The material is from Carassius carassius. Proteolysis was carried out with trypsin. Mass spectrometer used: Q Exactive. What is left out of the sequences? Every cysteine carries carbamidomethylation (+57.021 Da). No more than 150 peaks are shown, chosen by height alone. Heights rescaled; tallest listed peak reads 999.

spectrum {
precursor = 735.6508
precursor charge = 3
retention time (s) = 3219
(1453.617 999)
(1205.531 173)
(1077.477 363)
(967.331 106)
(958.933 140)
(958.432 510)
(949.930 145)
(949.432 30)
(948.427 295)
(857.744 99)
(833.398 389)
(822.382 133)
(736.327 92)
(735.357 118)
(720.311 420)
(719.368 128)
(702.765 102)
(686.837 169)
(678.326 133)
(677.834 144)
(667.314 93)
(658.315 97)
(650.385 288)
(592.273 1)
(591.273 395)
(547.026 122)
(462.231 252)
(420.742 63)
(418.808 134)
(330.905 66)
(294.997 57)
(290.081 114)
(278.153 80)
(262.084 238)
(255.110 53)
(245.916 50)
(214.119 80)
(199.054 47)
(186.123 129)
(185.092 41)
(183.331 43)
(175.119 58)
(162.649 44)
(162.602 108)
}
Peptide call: CEGNTYFKQEDLEESAER
Confidence: 0.99
Mass error: -1.0 ppm; Cleavages seen: 11 of 17; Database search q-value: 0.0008; Peptide ends: one end was not made by the enzyme; Order not fixed by the main ion series: C1-E2, G3-T5, Y6-F7, S15-E17
Fragment assignments:
y(1)	175.12
a(2)	262.08
b(2)	290.08
y(4)	462.23
y(5)	591.27
y(5) iso1	592.27
y(11)-H2O++	658.32
y(11)++	667.31
y(6)	720.31
y(13)++	822.38
y(7)	833.40
y(8)	948.43
y(8) iso1	949.43
y(16)-NH3++	949.93
y(16)++	958.43
y(16)++ iso1	958.93
y(9)	1077.48
y(10)	1205.53